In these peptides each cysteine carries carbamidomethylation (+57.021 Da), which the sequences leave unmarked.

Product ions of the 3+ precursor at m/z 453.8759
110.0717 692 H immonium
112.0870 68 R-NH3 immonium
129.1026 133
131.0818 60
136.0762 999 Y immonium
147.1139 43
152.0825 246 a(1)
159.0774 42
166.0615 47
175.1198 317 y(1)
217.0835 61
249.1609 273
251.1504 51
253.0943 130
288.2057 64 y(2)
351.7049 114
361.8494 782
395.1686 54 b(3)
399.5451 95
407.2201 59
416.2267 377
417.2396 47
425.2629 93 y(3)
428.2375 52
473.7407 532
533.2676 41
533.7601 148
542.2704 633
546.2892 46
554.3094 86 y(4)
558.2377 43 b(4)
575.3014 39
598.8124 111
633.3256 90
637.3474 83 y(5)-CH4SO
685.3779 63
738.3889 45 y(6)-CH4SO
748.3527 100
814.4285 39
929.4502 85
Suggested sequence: [Acetyl]-HTNYTM[Oxidation]EHIR
Conf.: about even, 50%
Observed mass: 1358.606 Da

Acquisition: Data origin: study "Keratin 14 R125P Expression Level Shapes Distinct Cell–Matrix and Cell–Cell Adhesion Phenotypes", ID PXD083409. The sample was obtained from Homo sapiens. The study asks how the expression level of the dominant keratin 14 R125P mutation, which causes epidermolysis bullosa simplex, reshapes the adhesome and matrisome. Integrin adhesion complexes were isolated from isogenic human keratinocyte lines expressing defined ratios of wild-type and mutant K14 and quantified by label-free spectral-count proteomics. Recorded for this sample: material: integrin adhesion complexes from keratinocytes; time: 72 h culture; extract: DTBP-crosslinked integrin adhesion complex isolation, in-gel trypsin digestion. Digestion enzyme: trypsin. Instrument | Q Exactive HF.